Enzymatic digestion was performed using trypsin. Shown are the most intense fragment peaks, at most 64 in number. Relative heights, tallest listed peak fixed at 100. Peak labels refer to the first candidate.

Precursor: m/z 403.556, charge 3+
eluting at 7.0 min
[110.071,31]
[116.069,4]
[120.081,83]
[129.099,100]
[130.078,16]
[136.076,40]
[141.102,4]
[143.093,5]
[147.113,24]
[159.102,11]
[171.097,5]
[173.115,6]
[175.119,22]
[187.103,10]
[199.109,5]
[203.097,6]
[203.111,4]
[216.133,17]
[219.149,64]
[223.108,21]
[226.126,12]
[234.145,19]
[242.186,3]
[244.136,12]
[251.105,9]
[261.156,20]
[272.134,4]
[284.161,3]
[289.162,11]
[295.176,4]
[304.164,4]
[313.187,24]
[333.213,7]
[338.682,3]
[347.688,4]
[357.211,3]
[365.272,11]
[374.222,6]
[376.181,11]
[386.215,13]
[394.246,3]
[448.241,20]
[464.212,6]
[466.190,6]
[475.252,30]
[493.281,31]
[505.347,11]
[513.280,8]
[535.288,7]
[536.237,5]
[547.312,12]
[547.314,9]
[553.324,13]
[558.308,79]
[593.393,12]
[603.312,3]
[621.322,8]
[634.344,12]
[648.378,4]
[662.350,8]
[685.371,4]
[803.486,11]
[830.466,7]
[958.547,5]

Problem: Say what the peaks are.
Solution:
- y1 +K, 147.113
- y2 +S, 234.145
- y3 +V, 333.213
- y4 +D, 448.241
- y5 +V, 547.312
- y6 +S, 634.344
- y8 +PV, 830.466
- y9 +K, 958.547
- b2 +SY, 251.105
- b6, 662.350
- y2-18, 216.133
- a2, 223.108
- int PVS, 284.161
- Y immonium, 136.076

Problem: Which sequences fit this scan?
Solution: SYKPVSVDVSK (99%)

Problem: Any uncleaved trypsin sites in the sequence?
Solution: Missed sites: 0.